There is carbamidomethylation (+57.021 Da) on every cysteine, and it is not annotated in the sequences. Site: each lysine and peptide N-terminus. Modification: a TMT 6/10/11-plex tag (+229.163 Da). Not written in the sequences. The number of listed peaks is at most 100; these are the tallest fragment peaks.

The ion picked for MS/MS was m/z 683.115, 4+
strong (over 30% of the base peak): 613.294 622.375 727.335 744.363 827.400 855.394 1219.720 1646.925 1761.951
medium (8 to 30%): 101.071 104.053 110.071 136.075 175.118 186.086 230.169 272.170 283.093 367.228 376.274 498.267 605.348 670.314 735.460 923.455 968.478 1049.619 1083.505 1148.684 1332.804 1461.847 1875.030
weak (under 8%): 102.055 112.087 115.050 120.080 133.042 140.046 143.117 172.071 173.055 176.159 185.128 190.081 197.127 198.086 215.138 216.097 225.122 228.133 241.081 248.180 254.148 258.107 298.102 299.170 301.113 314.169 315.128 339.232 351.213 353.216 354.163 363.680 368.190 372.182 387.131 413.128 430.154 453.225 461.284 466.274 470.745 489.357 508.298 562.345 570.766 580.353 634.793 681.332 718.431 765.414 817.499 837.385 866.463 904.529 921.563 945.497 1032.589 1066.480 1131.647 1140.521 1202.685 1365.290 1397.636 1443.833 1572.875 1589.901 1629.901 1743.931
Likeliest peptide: HMDGGQIDGQEIAVQSVLPPRPR (confidence 99%)
Molecular formula: C114[13C]4H194N35[15N]O36S | Matched intensity: 79% | Bond coverage: 19 of 22 | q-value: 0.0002 | Protein: RRM domain-containing protein (NEMVEDRAFT_v1g93902, A7RUM9) | Protein positions: 61-83 | Species: Nematostella vectensis | Order taken from the database: S16-V17, P19-R21
Assignments:
101.07  immonium Q
102.06  immonium E
104.05  immonium M
110.07  immonium H
112.09  immonium R-NH3
115.05  internal GG
173.06  internal DG
175.12  y1
185.13  internal IA
186.09  internal GQ
198.09  internal QS-H2O
216.10  internal QS
228.13  internal VQ
230.17  intact tag
258.11  internal QE
272.17  y2
299.17  internal GQI
301.11  internal DGQ
314.17  internal EIA
315.13  internal GQE
339.23  a1
351.21  internal PPR
367.23  b1
430.15  internal DGQE
461.28  y8 2+
498.27  b2
508.30  y4-NH3
570.77  b9 2+
605.35  y5-NH3
613.29  b3
622.38  y5
634.79  b10 2+
670.31  b4
718.43  y6-NH3
727.34  b5
735.46  y6
817.50  y7-NH3
827.40  a6
837.39  b6-H2O
855.39  b6
904.53  y8-NH3
921.56  y8
968.48  b7
1032.59  y9-NH3
1049.62  y9
1066.48  b8-NH3
1083.51  b8
1131.65  y10-NH3
1140.52  b9
1148.68  y10
1202.69  y11-NH3
1219.72  y11
1332.80  y12
1397.64  b11
1443.83  y13-H2O
1461.85  y13
1572.88  y14-NH3
1589.90  y14
1629.90  y15-NH3
1646.93  y15
1743.93  y16-H2O
1761.95  y16
1875.03  y17

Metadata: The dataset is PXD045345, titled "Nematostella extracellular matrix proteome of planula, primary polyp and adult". This one is from Nematostella vectensis. Sample conditions: material: decellularized mesoglea (extracellular matrix). Protein digestion was performed with trypsin. Measurements were performed with Q Exactive as the instrument.